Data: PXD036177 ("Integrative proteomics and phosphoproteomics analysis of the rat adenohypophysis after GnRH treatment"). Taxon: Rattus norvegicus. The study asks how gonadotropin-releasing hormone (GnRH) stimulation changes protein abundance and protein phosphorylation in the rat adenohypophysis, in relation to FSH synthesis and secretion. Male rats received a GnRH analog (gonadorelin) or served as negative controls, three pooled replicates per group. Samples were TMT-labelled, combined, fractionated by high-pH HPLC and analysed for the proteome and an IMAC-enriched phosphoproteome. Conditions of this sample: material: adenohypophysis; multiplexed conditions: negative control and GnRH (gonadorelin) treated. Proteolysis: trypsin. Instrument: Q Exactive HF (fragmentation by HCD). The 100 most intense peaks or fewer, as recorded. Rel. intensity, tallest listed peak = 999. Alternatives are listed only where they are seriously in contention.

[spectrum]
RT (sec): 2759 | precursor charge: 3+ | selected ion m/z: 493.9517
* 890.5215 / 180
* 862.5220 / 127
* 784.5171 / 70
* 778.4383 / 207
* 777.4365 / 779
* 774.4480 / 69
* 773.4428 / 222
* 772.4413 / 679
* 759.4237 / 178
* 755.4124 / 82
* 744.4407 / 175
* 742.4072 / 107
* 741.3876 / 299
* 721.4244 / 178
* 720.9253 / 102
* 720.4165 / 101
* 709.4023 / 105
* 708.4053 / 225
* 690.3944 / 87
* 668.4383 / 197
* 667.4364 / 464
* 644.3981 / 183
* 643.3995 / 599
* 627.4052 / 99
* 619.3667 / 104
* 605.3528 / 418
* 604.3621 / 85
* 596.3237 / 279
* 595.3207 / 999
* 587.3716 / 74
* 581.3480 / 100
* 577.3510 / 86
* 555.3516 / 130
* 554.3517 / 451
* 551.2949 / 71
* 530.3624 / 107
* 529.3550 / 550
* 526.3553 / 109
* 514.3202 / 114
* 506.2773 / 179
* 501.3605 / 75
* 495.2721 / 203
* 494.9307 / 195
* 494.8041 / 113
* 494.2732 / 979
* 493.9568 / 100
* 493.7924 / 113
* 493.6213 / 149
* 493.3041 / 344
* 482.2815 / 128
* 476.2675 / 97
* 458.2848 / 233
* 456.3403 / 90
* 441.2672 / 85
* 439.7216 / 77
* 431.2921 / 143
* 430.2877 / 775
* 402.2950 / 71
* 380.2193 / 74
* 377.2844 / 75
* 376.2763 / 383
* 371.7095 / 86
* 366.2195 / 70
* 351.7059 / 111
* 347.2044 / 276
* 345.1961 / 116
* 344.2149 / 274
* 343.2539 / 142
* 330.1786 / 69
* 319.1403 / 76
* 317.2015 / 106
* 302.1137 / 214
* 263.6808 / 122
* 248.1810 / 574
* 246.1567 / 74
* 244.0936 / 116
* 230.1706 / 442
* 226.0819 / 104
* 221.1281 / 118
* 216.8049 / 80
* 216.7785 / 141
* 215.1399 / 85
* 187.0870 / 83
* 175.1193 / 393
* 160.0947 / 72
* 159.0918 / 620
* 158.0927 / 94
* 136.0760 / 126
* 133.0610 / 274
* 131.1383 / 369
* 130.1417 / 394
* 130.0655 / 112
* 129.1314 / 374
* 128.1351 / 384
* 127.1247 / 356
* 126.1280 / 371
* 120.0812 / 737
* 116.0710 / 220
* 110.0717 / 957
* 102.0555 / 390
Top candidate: (tmt)-SLVNELTFTAR [0.99]
Elemental formula: C63[13C]4H111N16[15N]O20 | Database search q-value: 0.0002 | Protein: Delta(3,5)-Delta(2,4)-dienoyl-CoA isomerase, mitochondrial (Ech1, Q62651) | Residues: 219-229 | Protein's organism: Rattus norvegicus | Observed mass: 1478.833 Da | Order not fixed by the main ion series: T7-F8
Annotated peaks: 102.0555 -> imm. E, 120.0812 -> imm. F, 126.1280 -> tag reporter, 127.1247 -> tag reporter, 128.1351 -> tag reporter, 129.1314 -> tag reporter, 130.1417 -> tag reporter, 131.1383 -> tag reporter, 158.0927 -> y1-NH3, 175.1193 -> y1, 230.1706 -> whole tag, 246.1567 -> y2, 317.2015 -> b1, 330.1786 -> y3-NH3, 347.2044 -> y3, 402.2950 -> a2, 430.2877 -> b2, 431.2921 -> b2 iso1, 476.2675 -> y4-H2O, 501.3605 -> a3, 529.3550 -> b3, 530.3624 -> b3 iso1, 595.3207 -> y5, 596.3237 -> y5 iso1, 643.3995 -> b4, 644.3981 -> b4 iso1, 690.3944 -> y6-H2O, 708.4053 -> y6, 709.4023 -> y6 iso1, 755.4124 -> b5-NH3, 772.4413 -> b5, 773.4428 -> b5 iso1, 774.4480 -> b5 iso2